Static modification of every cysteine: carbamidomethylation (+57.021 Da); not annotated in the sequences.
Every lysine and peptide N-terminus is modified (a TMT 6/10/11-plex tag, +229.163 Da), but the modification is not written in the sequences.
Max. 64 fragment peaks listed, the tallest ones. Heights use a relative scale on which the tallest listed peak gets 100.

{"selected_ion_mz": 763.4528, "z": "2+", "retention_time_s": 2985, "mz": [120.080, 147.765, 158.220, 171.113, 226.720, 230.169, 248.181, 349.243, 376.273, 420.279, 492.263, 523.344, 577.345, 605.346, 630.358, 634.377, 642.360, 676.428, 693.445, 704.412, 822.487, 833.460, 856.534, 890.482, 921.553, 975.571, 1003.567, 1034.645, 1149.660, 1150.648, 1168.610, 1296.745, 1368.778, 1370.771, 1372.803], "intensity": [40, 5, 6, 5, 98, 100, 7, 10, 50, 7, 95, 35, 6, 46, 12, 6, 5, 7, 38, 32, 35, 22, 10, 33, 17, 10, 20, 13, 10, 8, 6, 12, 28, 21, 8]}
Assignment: FDLVEGIFK
Reliability: 99%
Elemental formula: C68[13C]8H118N12[15N]2O18
Calculated mass: 1524.8958 Da
Cleavages seen: 8 of 8
Observed mass: 1524.891 Da
Order not shown by the fragments: none
Matched peaks:
- y1, 376.273
- y2, 523.344
- y4, 693.445
- y5, 822.487
- y6, 921.553
- y7, 1034.645
- y8, 1149.660
- b2, 492.263
- b3, 605.346
- b4, 704.412
- b5, 833.460
- b6, 890.482
- b7, 1003.567
- b8, 1150.648
- y4-NH3, 676.428
- a1, 349.243
- a3, 577.345
- a7, 975.571
- internal GI, 171.113
- immonium F, 120.080
- whole tag, 230.169

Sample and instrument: The sample was prepared from Arabidopsis thaliana. The study compares the proteome response to endoplasmic reticulum stress, induced by tunicamycin, in seedlings of two Arabidopsis ecotypes (Col and Ler) differing in stress sensitivity, with a bzip28 bzip60 double mutant in the Col background as a further control. Untreated and treated seedlings were analysed in three biological replicates using TMT isobaric labelling, so each run holds a mix of conditions. Sample conditions: material: whole seedlings. Cleaved with trypsin. MS2 spectra: HCD, acquired on Q Exactive.